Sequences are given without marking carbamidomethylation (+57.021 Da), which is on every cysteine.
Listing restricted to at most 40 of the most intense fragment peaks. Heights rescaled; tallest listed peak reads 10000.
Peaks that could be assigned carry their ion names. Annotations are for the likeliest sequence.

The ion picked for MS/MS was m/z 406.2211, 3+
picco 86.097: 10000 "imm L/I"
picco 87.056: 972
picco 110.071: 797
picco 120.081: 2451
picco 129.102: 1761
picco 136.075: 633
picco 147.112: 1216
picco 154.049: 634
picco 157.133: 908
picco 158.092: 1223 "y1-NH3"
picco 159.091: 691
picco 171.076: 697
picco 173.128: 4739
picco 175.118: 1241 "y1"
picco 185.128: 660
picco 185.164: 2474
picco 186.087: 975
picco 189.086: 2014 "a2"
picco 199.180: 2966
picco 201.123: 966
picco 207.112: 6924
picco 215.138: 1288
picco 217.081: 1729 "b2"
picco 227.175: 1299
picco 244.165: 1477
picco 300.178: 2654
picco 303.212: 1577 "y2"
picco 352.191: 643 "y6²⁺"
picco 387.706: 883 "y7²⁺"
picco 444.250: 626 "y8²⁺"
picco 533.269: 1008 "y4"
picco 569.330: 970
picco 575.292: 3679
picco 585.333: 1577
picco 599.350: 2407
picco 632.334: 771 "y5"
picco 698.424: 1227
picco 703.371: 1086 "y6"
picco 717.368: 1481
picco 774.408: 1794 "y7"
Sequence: SEILAAVDDKR
Posterior probability: 99%
Modified residues: none
Formula: C51H89N15O19
Calculated monoisotopic mass: 1215.6459 Da
Error: -3.6 ppm
Matched intensity: 34%
Measured neutral mass: 1215.641 Da
Order taken from the database: S1-E2

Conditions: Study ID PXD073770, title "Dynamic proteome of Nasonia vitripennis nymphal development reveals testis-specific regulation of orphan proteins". Sample source (organism): Nasonia vitripennis. Protein digestion was performed with trypsin. Spectra from Q Exactive HF.